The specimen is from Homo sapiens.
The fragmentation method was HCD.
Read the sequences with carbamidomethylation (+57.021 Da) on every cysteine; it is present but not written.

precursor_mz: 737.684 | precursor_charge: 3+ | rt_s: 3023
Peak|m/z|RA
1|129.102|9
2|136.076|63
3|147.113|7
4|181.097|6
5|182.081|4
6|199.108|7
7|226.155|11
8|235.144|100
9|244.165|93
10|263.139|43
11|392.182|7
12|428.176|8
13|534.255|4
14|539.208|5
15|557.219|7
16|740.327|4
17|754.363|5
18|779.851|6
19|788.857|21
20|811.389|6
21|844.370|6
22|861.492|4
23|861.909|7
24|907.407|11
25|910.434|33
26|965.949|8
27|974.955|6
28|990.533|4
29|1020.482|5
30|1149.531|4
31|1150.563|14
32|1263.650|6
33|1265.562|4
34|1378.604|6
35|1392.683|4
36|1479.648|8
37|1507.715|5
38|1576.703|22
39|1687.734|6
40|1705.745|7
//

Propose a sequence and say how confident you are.
YVEPTNDEICEAFRKDPK [0.99]

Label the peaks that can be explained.
129.102 [y1-H2O]; 136.076 [immonium Y]; 147.113 [y1]; 181.097 [internal PT-H2O]; 199.108 [internal PT]; 226.155 [y2-H2O]; 235.144 [a2]; 244.165 [y2]; 263.139 [b2]; 392.182 [b3]; 428.176 [internal PTND]; 557.219 [internal PTNDE]; 754.363 [y12 2+]; 811.389 [y13 2+]; 861.492 [y7]; 861.909 [y14 2+]; 910.434 [y15 2+]; 965.949 [y16-H2O 2+]; 974.955 [y16 2+]; 990.533 [y8]; 1150.563 [y9]; 1263.650 [y10]; 1392.683 [y11]; 1507.715 [y12]

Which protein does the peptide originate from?
Vitamin D-binding protein (GC, P02774), residues 136 to 153.

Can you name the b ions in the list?
b2 and b3.

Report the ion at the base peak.
Identity of m/z 235.144: a2 - the first 2 residues (YV), charge 1+, minus CO.

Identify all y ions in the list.
y1, y2, y7, y8, y9, y10, y11, y12, y13, y14, y15 and y16.